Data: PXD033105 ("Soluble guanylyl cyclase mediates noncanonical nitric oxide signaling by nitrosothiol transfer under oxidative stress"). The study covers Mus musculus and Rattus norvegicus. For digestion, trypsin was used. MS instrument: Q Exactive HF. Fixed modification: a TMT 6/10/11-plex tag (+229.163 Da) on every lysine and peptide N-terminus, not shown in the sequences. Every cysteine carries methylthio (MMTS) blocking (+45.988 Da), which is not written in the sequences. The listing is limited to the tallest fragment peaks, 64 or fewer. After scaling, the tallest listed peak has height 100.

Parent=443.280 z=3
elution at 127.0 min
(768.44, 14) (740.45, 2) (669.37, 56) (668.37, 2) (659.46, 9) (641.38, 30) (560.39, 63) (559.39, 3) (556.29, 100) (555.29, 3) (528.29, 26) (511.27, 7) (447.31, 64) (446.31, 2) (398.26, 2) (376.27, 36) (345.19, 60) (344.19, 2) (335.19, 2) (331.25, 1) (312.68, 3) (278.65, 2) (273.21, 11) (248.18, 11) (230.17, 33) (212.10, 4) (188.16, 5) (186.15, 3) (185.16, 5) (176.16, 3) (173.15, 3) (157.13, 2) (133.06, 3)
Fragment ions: 376.27 -> y1 +K, 447.31 -> y2 +A, 560.39 -> y3 +I, 659.46 -> y4 +V, 345.19 -> b1 +D, 556.29 -> b3 +PN, 669.37 -> b4 +I, 768.44 -> b5 +V, 528.29 -> a3, 641.38 -> a4, 740.45 -> a5, 212.10 -> PN internal, 230.17 -> whole tag
Call: DPNIVIAK - 99%
Mods: only the fixed ones | Calculated mass: 1326.8277 Da | Explained intensity: 87% | Cleavages seen: 6 of 7 | Residues whose order the peaks leave open: P2-N3